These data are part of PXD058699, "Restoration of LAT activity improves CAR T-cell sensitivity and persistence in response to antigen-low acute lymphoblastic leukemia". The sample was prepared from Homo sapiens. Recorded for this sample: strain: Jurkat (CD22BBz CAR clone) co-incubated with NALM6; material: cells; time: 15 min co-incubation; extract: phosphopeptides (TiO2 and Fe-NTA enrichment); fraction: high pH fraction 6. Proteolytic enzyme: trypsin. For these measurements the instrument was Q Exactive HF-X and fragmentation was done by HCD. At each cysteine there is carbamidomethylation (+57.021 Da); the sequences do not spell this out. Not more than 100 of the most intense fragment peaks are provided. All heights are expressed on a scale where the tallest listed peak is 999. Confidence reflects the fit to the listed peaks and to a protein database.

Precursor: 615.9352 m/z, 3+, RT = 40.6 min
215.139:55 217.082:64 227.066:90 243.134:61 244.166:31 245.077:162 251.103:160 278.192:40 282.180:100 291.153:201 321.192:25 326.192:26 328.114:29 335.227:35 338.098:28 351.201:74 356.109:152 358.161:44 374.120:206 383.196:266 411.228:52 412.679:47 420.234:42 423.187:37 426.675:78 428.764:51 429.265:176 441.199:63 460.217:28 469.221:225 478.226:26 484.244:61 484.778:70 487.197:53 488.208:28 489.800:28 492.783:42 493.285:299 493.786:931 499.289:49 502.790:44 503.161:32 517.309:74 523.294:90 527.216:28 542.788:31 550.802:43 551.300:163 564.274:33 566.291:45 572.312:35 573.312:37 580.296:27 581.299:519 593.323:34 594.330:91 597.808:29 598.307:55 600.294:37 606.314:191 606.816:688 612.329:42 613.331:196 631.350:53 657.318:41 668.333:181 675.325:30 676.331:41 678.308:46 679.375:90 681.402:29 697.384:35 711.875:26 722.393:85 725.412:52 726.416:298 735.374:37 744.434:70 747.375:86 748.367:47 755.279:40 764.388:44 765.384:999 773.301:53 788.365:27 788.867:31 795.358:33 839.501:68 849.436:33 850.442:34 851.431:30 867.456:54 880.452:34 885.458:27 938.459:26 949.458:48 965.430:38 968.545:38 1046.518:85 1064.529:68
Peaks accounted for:
291.153	y5 2+
383.196	y3
484.244	y4
488.208	b4
564.274	y5-NH3
566.291	y11-H3PO4 2+
581.299	y5
606.314	b6-H3PO4
668.333	y6
747.375	y7-H2O
748.367	y7-NH3
765.384	y7
773.301	b7-H3PO4
Sequences that fit:
1. TS[Phospho]SK[Label:2H(4)]ESS[Phospho]PIPSPTSDR[Label:13C(6)]	0.40
2. T[Phospho]SSK[Label:2H(4)]ESS[Phospho]PIPSPTSDR[Label:13C(6)]	0.25
3. TSS[Phospho]K[Label:2H(4)]ESS[Phospho]PIPSPTSDR[Label:13C(6)]	0.25
From protein: Spectrin beta chain, non-erythrocytic 1 (SPTBN1, Q01082)
Position in protein: 2159-2174
Species: Homo sapiens